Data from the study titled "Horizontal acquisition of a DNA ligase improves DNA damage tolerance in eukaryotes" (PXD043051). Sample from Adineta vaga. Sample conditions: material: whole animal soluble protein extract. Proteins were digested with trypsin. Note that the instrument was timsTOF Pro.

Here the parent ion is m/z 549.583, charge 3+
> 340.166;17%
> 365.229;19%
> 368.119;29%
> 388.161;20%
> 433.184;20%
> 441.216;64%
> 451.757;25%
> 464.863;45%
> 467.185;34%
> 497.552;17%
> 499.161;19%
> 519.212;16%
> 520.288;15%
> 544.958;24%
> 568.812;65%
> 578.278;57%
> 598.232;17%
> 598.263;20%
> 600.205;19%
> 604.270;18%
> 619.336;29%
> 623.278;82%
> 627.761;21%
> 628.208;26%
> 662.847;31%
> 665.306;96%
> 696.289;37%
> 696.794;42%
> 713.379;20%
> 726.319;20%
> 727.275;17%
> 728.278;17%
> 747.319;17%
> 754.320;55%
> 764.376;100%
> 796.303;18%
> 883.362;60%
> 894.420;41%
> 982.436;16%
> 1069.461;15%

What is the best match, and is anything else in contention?
GVVHDDMEVSHYMK
Conf.: secure, 99%

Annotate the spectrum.
764.376: y6 | 665.306: y5 | 623.278: b6 | 441.216: y3 | 883.362: b8 | 578.278: y4 | 754.320: b7 | 696.794: y11^2+ iso1 | 696.289: y11^2+ | 467.185: internal-VHDD | 368.119: internal-HDD | 627.761: y10^2+ | 726.319: a7 | 433.184: b8-18^2+ | 388.161: internal-SHY | 499.161: internal-HDDM | 497.552: y12^3+ | 982.436: b9 | 1069.461: b10